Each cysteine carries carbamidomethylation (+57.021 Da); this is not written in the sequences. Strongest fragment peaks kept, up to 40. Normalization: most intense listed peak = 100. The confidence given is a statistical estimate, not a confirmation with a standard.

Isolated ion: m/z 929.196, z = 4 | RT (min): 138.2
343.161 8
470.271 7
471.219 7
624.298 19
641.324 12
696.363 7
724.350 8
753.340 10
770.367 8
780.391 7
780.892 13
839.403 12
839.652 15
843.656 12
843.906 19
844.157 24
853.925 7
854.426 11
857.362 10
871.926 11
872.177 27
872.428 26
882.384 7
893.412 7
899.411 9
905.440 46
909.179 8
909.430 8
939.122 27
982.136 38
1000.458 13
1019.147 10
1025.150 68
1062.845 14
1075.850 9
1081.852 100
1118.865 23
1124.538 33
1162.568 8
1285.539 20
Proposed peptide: DNIQGLEETPSWEHILFTCCHNQHLALPPTR
Conf.: 0.90
PTMs: only the fixed ones
Elemental formula: C162H245N47O50S2
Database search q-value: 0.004
From protein: 5'(3')-deoxyribonucleotidase, cytosolic type (Nt5c, Q9JM14)
Protein positions: 149-179
Order taken from the database: D1-N2, P10-L27, P28-R31
Annotated peaks:
343.161 8 <b3+>
470.271 7 <y4+>
471.219 7 <b4+>
624.298 19 <b6-NH3+>
641.324 12 <b6+>
696.363 7 <?>
724.350 8 <?>
753.340 10 <b7-NH3+>
770.367 8 <b7+>
780.391 7 <?>
780.892 13 <?>
839.403 12 <?>
839.652 15 <?>
843.656 12 <y28++++>
843.906 19 <y14-H2O++>
844.157 24 <?>
853.925 7 <?>
854.426 11 <?>
857.362 10 <?>
871.926 11 <y29++++>
872.177 27 <y29++++ iso1>
872.428 26 <y29++++ iso2>
882.384 7 <b8-NH3+>
893.412 7 <?>
899.411 9 <b8+>
905.440 46 <y22+++>
909.179 8 <?>
909.430 8 <?>
939.122 27 <y23+++>
982.136 38 <y24+++>
1000.458 13 <b9+>
1019.147 10 <?>
1025.150 68 <y25+++>
1062.845 14 <y26+++>
1075.850 9 <?>
1081.852 100 <y27+++>
1118.865 23 <?>
1124.538 33 <y28+++>
1162.568 8 <?>
1285.539 20 <?>

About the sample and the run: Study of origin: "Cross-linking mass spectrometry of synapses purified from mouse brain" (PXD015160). This sample is of Mus musculus origin. Recorded for this sample: material: hippocampal synaptosomes; treatment: DSSO cross-linking. The proteins had been digested by trypsin. Peptides were fragmented with CID and the spectra were recorded on LTQ Orbitrap.